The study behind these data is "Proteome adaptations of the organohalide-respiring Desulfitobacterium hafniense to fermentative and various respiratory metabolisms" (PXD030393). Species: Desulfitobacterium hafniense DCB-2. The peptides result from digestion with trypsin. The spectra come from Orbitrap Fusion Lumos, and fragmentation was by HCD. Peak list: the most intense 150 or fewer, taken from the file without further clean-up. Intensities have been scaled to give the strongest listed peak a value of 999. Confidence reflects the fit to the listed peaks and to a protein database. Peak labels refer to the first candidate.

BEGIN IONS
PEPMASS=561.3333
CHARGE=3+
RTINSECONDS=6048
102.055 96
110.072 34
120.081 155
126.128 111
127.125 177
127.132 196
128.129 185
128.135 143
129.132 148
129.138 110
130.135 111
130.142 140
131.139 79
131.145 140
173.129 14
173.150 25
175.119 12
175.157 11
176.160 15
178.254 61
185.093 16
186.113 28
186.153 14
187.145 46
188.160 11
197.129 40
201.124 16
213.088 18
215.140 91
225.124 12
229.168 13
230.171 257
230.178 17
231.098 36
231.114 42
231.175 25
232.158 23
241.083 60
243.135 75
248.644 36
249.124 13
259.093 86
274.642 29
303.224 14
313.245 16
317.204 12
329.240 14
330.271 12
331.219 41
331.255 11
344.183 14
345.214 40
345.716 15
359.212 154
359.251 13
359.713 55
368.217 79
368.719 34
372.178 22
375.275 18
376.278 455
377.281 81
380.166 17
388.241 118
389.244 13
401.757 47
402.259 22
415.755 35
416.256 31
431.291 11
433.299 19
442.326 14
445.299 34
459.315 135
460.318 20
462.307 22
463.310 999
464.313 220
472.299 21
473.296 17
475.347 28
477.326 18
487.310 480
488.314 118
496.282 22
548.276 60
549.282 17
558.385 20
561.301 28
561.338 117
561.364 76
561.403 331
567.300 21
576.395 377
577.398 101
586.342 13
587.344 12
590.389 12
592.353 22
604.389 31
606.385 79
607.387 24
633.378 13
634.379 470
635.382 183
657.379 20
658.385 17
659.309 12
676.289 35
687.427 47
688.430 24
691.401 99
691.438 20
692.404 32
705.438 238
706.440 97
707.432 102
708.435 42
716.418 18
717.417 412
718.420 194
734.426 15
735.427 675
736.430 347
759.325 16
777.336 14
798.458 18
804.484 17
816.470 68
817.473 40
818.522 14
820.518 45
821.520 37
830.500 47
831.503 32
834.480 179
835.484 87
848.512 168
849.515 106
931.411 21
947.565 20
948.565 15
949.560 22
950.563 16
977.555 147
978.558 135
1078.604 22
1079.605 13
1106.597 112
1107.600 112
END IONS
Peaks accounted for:
376.278 y1 +K(+229.16)
463.310 y2 +S
232.158 y2 2+
576.395 y3 +L
705.438 y4 +E
834.480 y5 +E
947.565 y6 +I
331.219 b1 +(+229.16)-T
388.241 b2 +G
487.310 b3 +V
634.379 b4 +F
735.427 b5 +T
848.512 b6 +I
977.555 b7 +E
1106.597 b8 +E
359.251 y1-NH3
445.299 y2-H2O
558.385 y3-H2O
687.427 y4-H2O
816.470 y5-H2O
717.417 b5-H2O
830.500 b6-H2O
303.224 a1
459.315 a3
606.385 a4
707.432 a5
820.518 a6
949.560 a7
1078.604 a8
173.129 int(LS-CO)
187.145 int(TI-CO)
197.129 int(TI-H2O)
201.124 int(LS)
215.140 int(TI)
225.124 int(IE-H2O)
231.098 int(EE-CO)
231.114 int(FT-H2O)
241.083 int(EE-H2O)
243.135 int(IE)
249.124 int(FT)
259.093 int(EE)
344.183 int(TIE)
372.178 int(IEE)
102.055 immonium E
120.081 immonium F
230.171 cleaved tag
126.128 reporter ion
127.125 reporter ion
127.132 reporter ion
128.129 reporter ion
128.135 reporter ion
129.132 reporter ion
129.138 reporter ion
130.135 reporter ion
130.142 reporter ion
131.139 reporter ion
131.145 reporter ion
377.281 y1 iso1
389.244 b2 iso1
460.318 a3 iso1
464.313 y2 iso1
488.314 b3 iso1
577.398 y3 iso1
607.387 a4 iso1
635.382 b4 iso1
688.430 y4-H2O iso1
706.440 y4 iso1
708.435 a5 iso1
718.420 b5-H2O iso1
736.430 b5 iso1
817.473 y5-H2O iso1
821.520 a6 iso1
831.503 b6-H2O iso1
835.484 y5 iso1
849.515 b6 iso1
948.565 y6 iso1
950.563 a7 iso1
978.558 b7 iso1
1079.605 a8 iso1
1107.600 b8 iso1
Peptide call: (+229.16)-TGVFTIEELSK(+229.16), probability 99%
Chemical formula: C71[13C]8H130N14[15N]2O23
Precursor error: +4.6 ppm
Explained intensity: 82%
Bonds covered: 10 of 10
Protein match: LPXTG-motif cell wall anchor domain protein (Dhaf_4303, B8FUN8)
Location: 1822-1832
Neutral mass: 1680.978 Da